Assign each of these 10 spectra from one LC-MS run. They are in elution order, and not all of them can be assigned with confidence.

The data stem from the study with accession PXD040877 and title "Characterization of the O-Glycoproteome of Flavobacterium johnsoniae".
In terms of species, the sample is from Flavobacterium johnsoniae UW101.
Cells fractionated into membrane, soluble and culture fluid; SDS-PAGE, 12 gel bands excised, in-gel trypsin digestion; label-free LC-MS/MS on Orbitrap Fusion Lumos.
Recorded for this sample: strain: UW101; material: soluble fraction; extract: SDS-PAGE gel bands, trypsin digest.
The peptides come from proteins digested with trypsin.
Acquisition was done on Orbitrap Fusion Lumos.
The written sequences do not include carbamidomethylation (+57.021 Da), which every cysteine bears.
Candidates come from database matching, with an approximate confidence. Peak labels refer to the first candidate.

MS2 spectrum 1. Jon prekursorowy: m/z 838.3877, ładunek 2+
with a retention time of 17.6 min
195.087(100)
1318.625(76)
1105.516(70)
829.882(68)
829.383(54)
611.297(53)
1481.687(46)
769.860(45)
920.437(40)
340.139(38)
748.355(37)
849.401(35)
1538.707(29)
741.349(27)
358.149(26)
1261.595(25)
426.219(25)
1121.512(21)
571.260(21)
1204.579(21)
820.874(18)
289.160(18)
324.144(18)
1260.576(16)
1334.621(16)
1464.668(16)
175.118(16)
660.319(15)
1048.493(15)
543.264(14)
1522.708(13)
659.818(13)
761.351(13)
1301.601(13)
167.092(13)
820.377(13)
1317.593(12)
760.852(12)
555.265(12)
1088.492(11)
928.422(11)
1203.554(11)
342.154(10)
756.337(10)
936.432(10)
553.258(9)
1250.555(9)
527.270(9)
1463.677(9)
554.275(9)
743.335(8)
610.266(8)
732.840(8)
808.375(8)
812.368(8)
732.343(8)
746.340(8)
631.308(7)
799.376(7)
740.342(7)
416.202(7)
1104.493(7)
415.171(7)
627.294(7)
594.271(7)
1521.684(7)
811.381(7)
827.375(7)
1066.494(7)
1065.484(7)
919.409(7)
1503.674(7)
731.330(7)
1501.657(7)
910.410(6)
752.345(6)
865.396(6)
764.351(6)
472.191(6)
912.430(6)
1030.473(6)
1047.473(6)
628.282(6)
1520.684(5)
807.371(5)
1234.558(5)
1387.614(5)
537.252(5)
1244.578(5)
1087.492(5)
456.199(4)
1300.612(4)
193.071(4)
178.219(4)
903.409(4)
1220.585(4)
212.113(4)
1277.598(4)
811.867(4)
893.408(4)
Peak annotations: none
Assignment: unassigned
Precursor neutral mass: 1674.761 Da

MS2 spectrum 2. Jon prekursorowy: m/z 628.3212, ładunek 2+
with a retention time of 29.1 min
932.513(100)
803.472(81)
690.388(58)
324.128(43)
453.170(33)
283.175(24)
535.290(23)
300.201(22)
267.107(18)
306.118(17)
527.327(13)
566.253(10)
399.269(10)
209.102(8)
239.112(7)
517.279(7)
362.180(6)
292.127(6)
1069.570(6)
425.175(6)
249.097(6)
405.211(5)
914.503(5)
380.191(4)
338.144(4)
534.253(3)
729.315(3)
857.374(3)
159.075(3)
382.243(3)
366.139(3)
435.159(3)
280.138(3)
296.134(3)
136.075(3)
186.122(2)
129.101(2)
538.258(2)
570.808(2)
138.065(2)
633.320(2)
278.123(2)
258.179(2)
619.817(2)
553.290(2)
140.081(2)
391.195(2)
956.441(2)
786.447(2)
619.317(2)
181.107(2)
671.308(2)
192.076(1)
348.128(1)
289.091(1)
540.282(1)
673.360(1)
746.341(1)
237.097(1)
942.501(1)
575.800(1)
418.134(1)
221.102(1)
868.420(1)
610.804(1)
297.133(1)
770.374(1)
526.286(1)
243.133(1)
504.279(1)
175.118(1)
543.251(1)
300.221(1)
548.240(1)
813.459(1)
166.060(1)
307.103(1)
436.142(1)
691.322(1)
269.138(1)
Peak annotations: y2+ +PR(me2) (300.20) | y3+ +V (399.27) | y4+ +Q (527.33) | y5+ +Y (690.39) | y6+ +I (803.47) | y7+ +E (932.51) | y8+ +H (1069.57) | y8++ (535.29) | y9++ +A (570.81) | b3+ +DAH (324.13) | b4+ +E (453.17) | b5+ +I (566.25) | b6+ +Y (729.32) | b7+ +Q (857.37) | b8+ +V (956.44) | y1-NH3+ (186.12) | y2-NH3+ (283.18) | y3-NH3+ (382.24) | y5-NH3+ (673.36) | y6-NH3+ (786.45) | y7-H2O+ (914.50) | y8-H2O++ (526.29) | b3-H2O+ (306.12) | b4-H2O+ (435.16) | b5-H2O+ (548.24) | a2+ (159.08) | a3+ (296.13) | a4+ (425.18) | a5+ (538.26) | precursor-H2O++ (619.32) | int AH-CO (181.11) | int AH (209.10) | int HE-CO (239.11) | int EI (243.13) | int HE-H2O (249.10) | int HE (267.11) | int YQ (292.13) | int AHE (338.14) | int HEI-H2O (362.18) | int HEI (380.19) | int YQV (391.20) | int IYQ (405.21) | int IYQV (504.28) | int EIYQ (534.25) | int HEIY (543.25) | immonium Y (136.08) | precursor-H2O++ iso1 (619.82)
Assignment: DAHEIYQVPR(me2)
Confidence in the match: 85%
Runners-up: none close
Calculated mass: 1254.6357 Da
Explained intensity: 91%
Precursor neutral mass: 1254.628 Da
Order not fixed by the main ion series: P9-R10

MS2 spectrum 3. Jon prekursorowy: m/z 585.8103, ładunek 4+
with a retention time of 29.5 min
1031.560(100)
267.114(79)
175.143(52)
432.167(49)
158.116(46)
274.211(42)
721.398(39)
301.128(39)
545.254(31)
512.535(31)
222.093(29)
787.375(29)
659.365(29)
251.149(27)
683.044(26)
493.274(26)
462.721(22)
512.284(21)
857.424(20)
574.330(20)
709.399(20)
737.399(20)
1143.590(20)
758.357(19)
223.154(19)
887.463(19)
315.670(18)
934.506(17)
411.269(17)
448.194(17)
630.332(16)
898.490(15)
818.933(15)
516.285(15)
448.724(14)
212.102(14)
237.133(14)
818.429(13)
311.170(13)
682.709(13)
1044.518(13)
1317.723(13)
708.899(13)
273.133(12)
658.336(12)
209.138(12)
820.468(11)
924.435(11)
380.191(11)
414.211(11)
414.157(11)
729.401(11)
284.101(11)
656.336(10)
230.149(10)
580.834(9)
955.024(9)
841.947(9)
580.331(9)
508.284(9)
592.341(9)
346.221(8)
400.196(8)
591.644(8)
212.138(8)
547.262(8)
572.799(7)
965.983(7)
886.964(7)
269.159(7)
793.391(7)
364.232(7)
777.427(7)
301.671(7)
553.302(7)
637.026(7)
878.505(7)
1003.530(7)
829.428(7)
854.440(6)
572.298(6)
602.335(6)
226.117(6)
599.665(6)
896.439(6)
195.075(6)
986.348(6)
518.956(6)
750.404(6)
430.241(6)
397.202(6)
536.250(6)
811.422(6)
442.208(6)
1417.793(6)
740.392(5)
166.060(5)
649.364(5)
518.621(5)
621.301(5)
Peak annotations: none
Assignment: unidentified
Precursor neutral mass: 2339.212 Da

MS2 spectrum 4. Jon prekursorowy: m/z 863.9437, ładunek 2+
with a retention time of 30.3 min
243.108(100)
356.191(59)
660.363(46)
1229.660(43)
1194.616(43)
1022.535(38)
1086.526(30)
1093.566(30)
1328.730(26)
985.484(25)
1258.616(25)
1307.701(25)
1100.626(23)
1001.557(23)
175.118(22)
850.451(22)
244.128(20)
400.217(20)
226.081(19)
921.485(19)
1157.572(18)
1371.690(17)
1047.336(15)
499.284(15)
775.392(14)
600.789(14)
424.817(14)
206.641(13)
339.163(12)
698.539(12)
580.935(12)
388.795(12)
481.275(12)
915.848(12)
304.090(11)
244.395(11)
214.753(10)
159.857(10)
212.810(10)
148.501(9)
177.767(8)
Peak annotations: y1+ +R (175.12) | y9+ (985.48) | y10+ +T (1086.53) | y11+ +A (1157.57) | y12+ +T (1258.62) | y13+ +L (1371.69) | b2+ +NQ (243.11) | b3+ +L (356.19) | y8-CH4SO+ (850.45) | y9-CH4SO+ (921.49) | y10-CH4SO+ (1022.54) | y11-CH4SO+ (1093.57) | y12-CH4SO+ (1194.62) | y13-CH4SO+ (1307.70) | b2-NH3+ (226.08) | b3-NH3+ (339.16) | int ATA (244.13)
Assignment: NQLLTATAGE(me)AIM(ox)AHR
Confidence in the match: 35%
Runners-up: none close
Precursor neutral mass: 1725.873 Da

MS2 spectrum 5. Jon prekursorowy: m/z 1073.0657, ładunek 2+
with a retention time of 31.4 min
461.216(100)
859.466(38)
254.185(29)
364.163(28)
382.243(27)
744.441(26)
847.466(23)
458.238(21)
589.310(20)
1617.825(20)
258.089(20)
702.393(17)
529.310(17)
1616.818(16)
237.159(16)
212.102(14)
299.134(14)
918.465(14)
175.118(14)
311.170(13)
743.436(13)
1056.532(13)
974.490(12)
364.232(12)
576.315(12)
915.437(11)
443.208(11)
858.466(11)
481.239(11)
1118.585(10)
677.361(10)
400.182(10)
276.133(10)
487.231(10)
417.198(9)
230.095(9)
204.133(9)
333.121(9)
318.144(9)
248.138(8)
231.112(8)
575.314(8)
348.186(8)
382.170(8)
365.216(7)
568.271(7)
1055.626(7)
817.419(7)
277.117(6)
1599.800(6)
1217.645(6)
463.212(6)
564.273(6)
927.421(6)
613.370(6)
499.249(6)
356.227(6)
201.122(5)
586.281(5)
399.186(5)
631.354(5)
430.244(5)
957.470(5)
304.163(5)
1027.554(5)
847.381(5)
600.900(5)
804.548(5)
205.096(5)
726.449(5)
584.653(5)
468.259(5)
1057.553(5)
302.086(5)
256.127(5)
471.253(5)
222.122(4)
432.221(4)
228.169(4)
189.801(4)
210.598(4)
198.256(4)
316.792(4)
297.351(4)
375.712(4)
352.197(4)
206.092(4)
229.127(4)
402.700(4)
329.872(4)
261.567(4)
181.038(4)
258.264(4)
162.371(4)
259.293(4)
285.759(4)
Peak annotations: y2+ +GK (204.13) | y3+ +C (364.16) | y4+ +P (461.22) | y5+ +K (589.31) | y6+ +I (702.39) | y7+ +D (817.42) | y8+ +T (918.47) | y10+ +SI (1118.59) | y11+ +V (1217.65) | y15+ (1616.82) | b2+ +(+26)-VK (254.19) | b3+ +Q (382.24) | b4+ +F (529.31) | b9+ (1027.55) | y4-H2O+ (443.21) | y15-NH3+ (1599.80) | b2-NH3+ (237.16) | b3-H2O+ (364.23) | b3-NH3+ (365.22) | int PNS (299.13) | int PNST (400.18) | int SITD (417.20) | int PNSTV (499.25) | int PNSTVS (586.28) | y15+ iso1 (1617.83)
Assignment: (+26)-VKQFPNSTVSITDIKPCGK
Confidence in the match: 80%
Runners-up: none close
Precursor neutral mass: 2144.117 Da

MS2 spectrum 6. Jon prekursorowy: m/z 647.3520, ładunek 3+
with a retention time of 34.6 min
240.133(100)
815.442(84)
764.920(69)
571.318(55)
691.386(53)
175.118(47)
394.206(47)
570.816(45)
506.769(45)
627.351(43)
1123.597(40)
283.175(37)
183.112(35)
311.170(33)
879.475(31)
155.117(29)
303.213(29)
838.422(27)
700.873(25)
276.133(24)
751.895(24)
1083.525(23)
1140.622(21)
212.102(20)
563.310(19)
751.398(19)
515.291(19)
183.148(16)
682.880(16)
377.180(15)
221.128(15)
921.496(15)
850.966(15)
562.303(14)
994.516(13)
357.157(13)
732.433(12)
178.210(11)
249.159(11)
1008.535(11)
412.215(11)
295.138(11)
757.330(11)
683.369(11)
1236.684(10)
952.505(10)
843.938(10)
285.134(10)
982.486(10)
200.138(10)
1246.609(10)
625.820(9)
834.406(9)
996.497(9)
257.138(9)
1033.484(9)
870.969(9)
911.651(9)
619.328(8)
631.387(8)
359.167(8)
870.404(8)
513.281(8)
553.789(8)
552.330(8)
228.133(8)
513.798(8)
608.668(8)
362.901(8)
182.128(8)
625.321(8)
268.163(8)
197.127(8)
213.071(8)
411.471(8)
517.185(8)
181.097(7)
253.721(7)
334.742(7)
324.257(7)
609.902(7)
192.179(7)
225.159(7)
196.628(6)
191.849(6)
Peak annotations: y2+ +RK (303.21) | y4+ +PD (515.29) | y9+ (1140.62) | y9++ (570.82) | y11++ +QI (691.39) | y12++ +F (764.92) | y13++ +T (815.44) | y14++ +A (850.97) | y15++ +G (879.48) | b2+ +(+26)-VG (183.11) | b3+ +G (240.13) | b4+ +A (311.17) | b5+ +T (412.22) | y8-H2O++ (513.28) | y9-NH3+ (1123.60) | y9-NH3++ (562.30) | y10-NH3+ (1236.68) | y11-NH3++ (682.88) | b5-H2O+ (394.21) | a2+ (155.12) | a4+ (283.18) | int FQ (276.13) | int PMQ (357.16) | int TFQ-H2O (359.17) | int TFQ (377.18) | y9++ iso1 (571.32)
Assignment: (+26)-VGGATFQIPMQIRPDRK
Confidence in the match: 85%
Runners-up: none close
Calculated mass: 1939.0462 Da
Explained intensity: 54%
Precursor neutral mass: 1939.034 Da
Order not fixed by the main ion series: V1-G2, Q7-I8, P9-R13, P14-D15, R16-K17

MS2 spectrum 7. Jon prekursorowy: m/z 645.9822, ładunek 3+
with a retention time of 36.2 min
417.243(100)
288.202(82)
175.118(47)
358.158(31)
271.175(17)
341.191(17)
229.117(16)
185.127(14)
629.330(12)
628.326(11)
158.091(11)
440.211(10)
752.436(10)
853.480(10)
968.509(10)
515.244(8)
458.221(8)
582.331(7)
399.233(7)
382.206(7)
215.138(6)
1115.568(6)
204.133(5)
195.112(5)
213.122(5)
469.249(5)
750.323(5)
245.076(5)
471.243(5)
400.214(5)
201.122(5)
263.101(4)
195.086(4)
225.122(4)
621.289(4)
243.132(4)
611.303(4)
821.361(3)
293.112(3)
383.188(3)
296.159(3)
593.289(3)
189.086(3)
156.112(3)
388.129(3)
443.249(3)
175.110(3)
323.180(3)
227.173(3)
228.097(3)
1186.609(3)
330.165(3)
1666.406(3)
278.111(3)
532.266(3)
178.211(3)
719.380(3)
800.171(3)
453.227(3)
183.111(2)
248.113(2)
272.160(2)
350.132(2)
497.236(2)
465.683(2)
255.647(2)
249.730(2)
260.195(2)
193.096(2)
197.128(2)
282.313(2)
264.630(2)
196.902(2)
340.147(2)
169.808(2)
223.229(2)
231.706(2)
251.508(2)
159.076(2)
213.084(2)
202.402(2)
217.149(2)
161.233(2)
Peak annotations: y2+ +GK (204.13) | y3+ +H (341.19) | y4+ +Q (469.25) | y5+ +L (582.33) | y7+ +GL (752.44) | y8+ +T (853.48) | y9+ +D (968.51) | y10+ +F (1115.57) | y11+ +A (1186.61) | b2+ +(+26)-VS (213.12) | b5+ +TSG (458.22) | b6+ +Y (621.29) | b7+ +E (750.32) | b8+ +A (821.36) | y3-H2O+ (323.18) | b2-H2O+ (195.11) | b3-H2O+ (296.16) | b4-H2O+ (383.19) | b5-H2O+ (440.21) | a2+ (185.13) | a6+ (593.29) | int TGL (272.16) | int GYE (350.13)
Assignment: (+26)-VSTSGYEAFDTGLLQHGK
Confidence in the match: 90%
Runners-up: none close
Calculated mass: 1934.9374 Da
Explained intensity: 23%
Precursor neutral mass: 1934.925 Da
Order not fixed by the main ion series: V1-S2, T3-G5, G12-L13, G17-K18

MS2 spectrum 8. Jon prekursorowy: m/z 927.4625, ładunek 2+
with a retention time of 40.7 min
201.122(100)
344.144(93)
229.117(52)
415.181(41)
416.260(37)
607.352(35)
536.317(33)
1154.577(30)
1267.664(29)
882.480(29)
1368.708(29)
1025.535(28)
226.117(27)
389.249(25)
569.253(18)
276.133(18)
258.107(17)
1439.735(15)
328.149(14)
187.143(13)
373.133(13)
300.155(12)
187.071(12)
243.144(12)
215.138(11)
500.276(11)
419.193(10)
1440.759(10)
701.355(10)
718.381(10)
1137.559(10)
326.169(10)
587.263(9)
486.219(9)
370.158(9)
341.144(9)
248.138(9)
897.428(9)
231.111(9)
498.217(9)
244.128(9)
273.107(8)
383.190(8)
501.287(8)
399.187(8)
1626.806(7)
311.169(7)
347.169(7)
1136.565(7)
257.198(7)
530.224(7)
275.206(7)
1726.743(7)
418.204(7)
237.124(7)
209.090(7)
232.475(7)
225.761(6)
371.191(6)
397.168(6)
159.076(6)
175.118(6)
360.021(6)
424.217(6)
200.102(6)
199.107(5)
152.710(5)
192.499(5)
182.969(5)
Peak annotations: y2+ +KK (275.21) | y3+ +N (389.25) | y4+ +F (536.32) | y5+ +A (607.35) | y7+ +FQ (882.48) | y8+ +E(me) (1025.54) | y9+ +E (1154.58) | y10+ +L (1267.66) | y11+ +T (1368.71) | y12+ +A (1439.74) | b2+ +DL (229.12) | b3+ +D (344.14) | b4+ +A (415.18) | b5+ +A (486.22) | b6+ +T (587.26) | y2-H2O+ (257.20) | y6-NH3+ (718.38) | y9-H2O+ (1136.57) | y9-NH3+ (1137.56) | b4-H2O+ (397.17) | b6-H2O+ (569.25) | a2+ (201.12) | int DA-CO (159.08) | int DA (187.07) | int TL-CO (187.14) | int QA (200.10) | int TL (215.14) | int AAT-H2O (226.12) | int NK (243.14) | int AAT (244.13) | int FQ-CO (248.14) | int DAA (258.11) | int EE(me) (273.11) | int FQ (276.13) | int LDA (300.16) | int FQA (347.17) | int LDAA (371.19) | int E(me)FQ (419.19)
Assignment: DLDAATLEE(me)FQAFNKK
Confidence in the match: 90%
Runners-up: none close
Calculated mass: 1852.9207 Da
Explained intensity: 75%
Precursor neutral mass: 1852.910 Da
Order not fixed by the main ion series: D1-L2, F10-Q11

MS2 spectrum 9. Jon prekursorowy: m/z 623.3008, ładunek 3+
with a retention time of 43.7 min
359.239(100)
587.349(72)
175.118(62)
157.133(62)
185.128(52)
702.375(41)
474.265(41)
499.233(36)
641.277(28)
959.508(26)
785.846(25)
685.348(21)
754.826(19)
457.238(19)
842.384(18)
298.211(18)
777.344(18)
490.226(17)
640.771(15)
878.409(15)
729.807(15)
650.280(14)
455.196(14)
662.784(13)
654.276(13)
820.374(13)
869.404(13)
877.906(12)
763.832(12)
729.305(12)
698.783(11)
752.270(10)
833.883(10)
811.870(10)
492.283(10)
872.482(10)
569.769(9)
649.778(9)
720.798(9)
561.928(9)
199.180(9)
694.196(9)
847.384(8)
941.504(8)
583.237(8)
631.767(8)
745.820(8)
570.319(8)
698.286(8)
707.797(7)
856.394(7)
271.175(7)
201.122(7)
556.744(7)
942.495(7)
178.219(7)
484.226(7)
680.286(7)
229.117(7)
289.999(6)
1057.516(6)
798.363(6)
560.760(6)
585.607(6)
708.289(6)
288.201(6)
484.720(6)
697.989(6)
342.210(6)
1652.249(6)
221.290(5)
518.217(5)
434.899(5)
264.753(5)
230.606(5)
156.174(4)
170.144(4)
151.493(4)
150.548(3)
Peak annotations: y1+ +R (175.12) | y2+ +L (288.20) | y3+ +A (359.24) | y4+ +D (474.27) | y5+ +I (587.35) | y6+ +D (702.38) | y8+ +GL (872.48) | y9+ +S (959.51) | y10++ +D(ca) (556.74) | y13++ +DET (729.31) | y14++ +L (785.85) | y15++ +I (842.38) | y15+++ (561.93) | y16++ +A (877.91) | y16+++ (585.61) | b2+ +LA (185.13) | b3+ +I (298.21) | y2-NH3+ (271.18) | y3-NH3+ (342.21) | y4-NH3+ (457.24) | y5-NH3+ (570.32) | y6-NH3+ (685.35) | y9-H2O+ (941.50) | y12-H2O++ (662.78) | a2+ (157.13) | int LD-CO (201.12) | int LD (229.12) | y13++ iso1 (729.81) | y16++ iso1 (878.41)
Assignment: LAILDETDSGLDIDALR + a calcium ion in place of two protons (+37.947 Da) (site open)
Confidence in the match: 90%
Runners-up: none close
Precursor neutral mass: 1866.881 Da

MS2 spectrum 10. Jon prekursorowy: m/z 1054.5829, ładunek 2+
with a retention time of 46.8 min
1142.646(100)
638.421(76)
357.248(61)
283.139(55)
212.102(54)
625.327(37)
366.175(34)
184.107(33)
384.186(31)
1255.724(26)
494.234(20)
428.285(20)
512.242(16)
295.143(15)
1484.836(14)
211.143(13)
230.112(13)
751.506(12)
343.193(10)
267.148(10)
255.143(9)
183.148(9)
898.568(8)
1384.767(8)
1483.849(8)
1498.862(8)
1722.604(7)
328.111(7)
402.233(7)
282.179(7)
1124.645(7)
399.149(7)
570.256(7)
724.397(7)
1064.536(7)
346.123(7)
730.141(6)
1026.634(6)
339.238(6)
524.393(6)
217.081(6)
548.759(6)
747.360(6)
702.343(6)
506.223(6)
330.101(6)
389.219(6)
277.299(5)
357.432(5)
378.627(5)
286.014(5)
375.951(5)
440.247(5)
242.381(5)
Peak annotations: y3+ +PLK (357.25) | y4+ +A (428.29) | y6+ +PL (638.42) | y7+ +L (751.51) | y8+ +F (898.57) | y9+ +Q (1026.63) | y12+ +QTE (1384.77) | y13+ +V (1483.85) | b2+ +(+26)-NA (212.10) | b3+ +A (283.14) | b4+ +T (384.19) | b5+ +Q (512.24) | b6+ +I (625.33) | b7+ +V (724.40) | y3-H2O+ (339.24) | b4-H2O+ (366.18) | b5-H2O+ (494.23) | b10-H2O+ (1064.54) | a2+ (184.11) | a3+ (255.14) | int LP-CO (183.15) | int LP (211.14) | int TQ (230.11) | int PLA (282.18) | int TQI (343.19) | int QFL (389.22) | int TEQF (506.22)
Assignment: (+26)-NAATQIVQTEQFLPLAPLK
Confidence in the match: 90%
Runners-up: none close
Calculated mass: 2107.1677 Da
Explained intensity: 66%
Precursor neutral mass: 2107.151 Da
Order not fixed by the main ion series: N1-A2, Q8-E10, P14-L15, P17-K19